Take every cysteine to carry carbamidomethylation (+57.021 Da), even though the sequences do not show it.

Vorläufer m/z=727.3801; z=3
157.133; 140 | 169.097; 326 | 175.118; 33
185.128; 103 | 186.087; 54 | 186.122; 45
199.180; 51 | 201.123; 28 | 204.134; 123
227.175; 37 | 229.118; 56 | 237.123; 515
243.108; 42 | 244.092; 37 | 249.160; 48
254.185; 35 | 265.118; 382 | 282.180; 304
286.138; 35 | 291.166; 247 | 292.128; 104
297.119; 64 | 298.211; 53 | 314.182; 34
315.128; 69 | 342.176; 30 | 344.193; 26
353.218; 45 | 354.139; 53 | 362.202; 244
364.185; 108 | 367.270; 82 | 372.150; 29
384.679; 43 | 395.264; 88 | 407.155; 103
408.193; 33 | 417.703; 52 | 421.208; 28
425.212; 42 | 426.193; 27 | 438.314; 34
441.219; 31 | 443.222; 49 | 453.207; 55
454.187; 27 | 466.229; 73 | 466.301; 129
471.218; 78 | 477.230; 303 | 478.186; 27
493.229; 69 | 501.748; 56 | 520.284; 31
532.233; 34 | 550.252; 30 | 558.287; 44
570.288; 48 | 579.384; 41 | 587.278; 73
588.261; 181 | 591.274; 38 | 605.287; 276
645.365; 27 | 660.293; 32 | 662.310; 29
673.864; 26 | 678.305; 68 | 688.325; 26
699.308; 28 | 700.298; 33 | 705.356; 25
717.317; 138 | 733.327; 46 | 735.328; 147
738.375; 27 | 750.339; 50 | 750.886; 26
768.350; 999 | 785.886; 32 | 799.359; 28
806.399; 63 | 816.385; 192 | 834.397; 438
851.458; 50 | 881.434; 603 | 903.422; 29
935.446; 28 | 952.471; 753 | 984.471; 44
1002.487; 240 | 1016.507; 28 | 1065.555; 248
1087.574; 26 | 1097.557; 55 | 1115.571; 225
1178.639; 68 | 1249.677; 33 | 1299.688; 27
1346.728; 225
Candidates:
* TYVEGQGVPALIAIYQDASGK [secure, 99%]
Mods: none
Monoisotopic mass: 2179.1161 Da
Precursor error: +1.1 ppm
Matched intensity: 86%
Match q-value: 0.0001
Measured neutral mass: 2179.118 Da
Residues the ladder does not order: T1-Y2, G20-K21
Explained peaks: y2 = 204.134; y3 = 291.166; y4 = 362.202; y5 = 477.230; y6 = 605.287; y7 = 768.350; y7(2+) = 384.679; y8 = 881.434; y8(2+) = 441.219; y9 = 952.471; y10 = 1065.555; y11 = 1178.639; y12 = 1249.677; y13 = 1346.728; y13(2+) = 673.864; b2 = 265.118; b3 = 364.185; b4 = 493.229; b5 = 550.252; b6 = 678.305; b7 = 735.328; b8 = 834.397; b10 = 1002.487; b11 = 1115.571; b13 = 1299.688; y2-H2O = 186.122; y4-H2O = 344.193; y6-H2O = 587.278; y6-NH3 = 588.261; y7-H2O = 750.339; y9-NH3 = 935.446; b5-H2O = 532.233; b6-H2O = 660.293; b7-H2O = 717.317; b8-H2O = 816.385; b10-H2O = 984.471; b11-H2O = 1097.557; a2 = 237.123; a8 = 806.399; a11 = 1087.574; int. AL-CO = 157.133; int. PA = 169.097; int. AL = 185.128; int. GQ = 186.087; int. LI-CO = 199.180; int. VE-CO = 201.123; int. LI = 227.175; int. VE = 229.118; int. GQG = 243.108; int. QD = 244.092; int. PAL = 282.180; int. VEG = 286.138; int. YQ = 292.128; int. EGQ-H2O = 297.119; int. ALI = 298.211; int. EGQ = 315.128; int. GQGV = 342.176; int. EGQG = 372.150; int. PALI = 395.264; int. YQD = 407.155; int. PALIA = 466.301; int. PALIAI = 579.384

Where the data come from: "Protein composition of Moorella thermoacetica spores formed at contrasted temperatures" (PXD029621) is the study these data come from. Taxonomy: Moorella thermoacetica ATCC 39073. Recorded for this sample: strain: ATCC 39073; material: spores; treatment: sporulation at 55 °C; medium: meat liver agar; extract: total spore protein extract. The proteins had been digested by trypsin. Peptides were fragmented with HCD and the spectra were recorded on Exactive Plus.